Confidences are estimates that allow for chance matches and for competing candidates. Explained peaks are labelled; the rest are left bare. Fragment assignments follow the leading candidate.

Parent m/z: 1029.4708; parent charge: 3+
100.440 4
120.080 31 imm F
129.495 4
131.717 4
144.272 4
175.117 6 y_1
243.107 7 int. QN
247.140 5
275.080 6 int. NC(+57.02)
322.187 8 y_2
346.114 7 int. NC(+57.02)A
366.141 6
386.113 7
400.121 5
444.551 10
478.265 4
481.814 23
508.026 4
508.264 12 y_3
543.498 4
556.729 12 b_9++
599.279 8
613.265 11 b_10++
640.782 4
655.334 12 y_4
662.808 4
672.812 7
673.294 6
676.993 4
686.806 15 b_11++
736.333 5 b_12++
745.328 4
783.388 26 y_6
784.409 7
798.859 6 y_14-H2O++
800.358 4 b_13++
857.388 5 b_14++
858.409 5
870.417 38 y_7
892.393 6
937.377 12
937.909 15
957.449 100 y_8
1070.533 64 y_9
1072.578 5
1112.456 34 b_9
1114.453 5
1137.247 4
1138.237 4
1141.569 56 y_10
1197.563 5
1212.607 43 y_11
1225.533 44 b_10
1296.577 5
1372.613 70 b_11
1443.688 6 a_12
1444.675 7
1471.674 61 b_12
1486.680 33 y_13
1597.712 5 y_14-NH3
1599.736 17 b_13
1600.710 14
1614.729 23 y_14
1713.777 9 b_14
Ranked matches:
  FSTFDRDQDLFVQNC(+57.02)AALSSGAFWFR with an M+1 precursor [0.90]
PTMs: carbamidomethylation on C15 | Elemental formula: C140H197N37O41S | Monoisotopic mass: 3084.4188 Da | Bonds covered: 16 of 25 | From protein: Microfibril-associated glycoprotein 4 (MFAP4, P55083) | Species: Homo sapiens | Residues the ladder does not order: F1-D9, G21-A22

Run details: The sample was prepared from Homo sapiens. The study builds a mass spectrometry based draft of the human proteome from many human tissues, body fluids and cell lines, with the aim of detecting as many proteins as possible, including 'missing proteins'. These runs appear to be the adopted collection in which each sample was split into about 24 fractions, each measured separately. The proteins underwent trypsin digestion. These are HCD spectra.